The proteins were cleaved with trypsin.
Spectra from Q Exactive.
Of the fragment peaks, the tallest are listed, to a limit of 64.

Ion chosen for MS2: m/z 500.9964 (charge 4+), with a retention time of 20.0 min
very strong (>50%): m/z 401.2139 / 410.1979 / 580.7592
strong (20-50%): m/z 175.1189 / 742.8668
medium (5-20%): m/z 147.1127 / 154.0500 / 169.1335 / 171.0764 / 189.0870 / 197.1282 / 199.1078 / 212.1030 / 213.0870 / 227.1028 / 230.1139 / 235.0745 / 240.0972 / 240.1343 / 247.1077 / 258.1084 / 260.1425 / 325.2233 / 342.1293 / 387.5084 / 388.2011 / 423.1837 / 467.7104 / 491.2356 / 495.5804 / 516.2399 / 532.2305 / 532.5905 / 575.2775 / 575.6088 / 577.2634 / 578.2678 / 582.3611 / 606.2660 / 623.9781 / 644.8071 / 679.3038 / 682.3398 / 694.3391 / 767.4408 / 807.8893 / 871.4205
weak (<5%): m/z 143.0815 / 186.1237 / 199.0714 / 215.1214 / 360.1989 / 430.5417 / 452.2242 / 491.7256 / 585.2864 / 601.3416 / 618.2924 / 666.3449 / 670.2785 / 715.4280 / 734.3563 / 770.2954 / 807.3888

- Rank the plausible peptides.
    MKQEPVKPEDGRDMANR, confident, 99%

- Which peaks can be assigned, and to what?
  m/z 580.7592: y10++
m/z 410.1979: y7++
m/z 742.8668: y13++
m/z 175.1189: y1
m/z 644.8071: y11++
m/z 169.1335: internal PV-CO
m/z 467.7104: y8++
m/z 491.2356: y4
m/z 387.5084: y10+++
m/z 258.1084: internal QE
m/z 495.5804: y13+++
m/z 694.3391: y12++
m/z 532.2305: y9++
m/z 623.9781: y16+++
m/z 260.1425: b2
m/z 230.1139: internal QE-CO
m/z 240.0972: internal QE-H2O
m/z 606.2660: y5
m/z 197.1282: internal PV
m/z 199.1078: internal EP-CO
m/z 325.2233: internal PVK
m/z 227.1028: internal EP
m/z 871.4205: y15++
m/z 807.8893: y14++ M+1
m/z 342.1293: internal PED
m/z 388.2011: b3
m/z 360.1989: y3
m/z 807.3888: y14++
m/z 670.2785: internal PEDGRD
m/z 734.3563: y13-NH3++
m/z 666.3449: internal PVKPED

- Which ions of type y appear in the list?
  y1, y3, y4, y5, y7, y8, y9, y10, y11, y12, y13, y14, y15 and y16.

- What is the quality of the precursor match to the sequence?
  From the calculated m/z, 500.9965, an error of -0.1 ppm follows.

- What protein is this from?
  Ras homolog gene family, member Ab (LOC115583035, A0A671YL65), residues 134 to 150.

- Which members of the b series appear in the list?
  b2 and b3.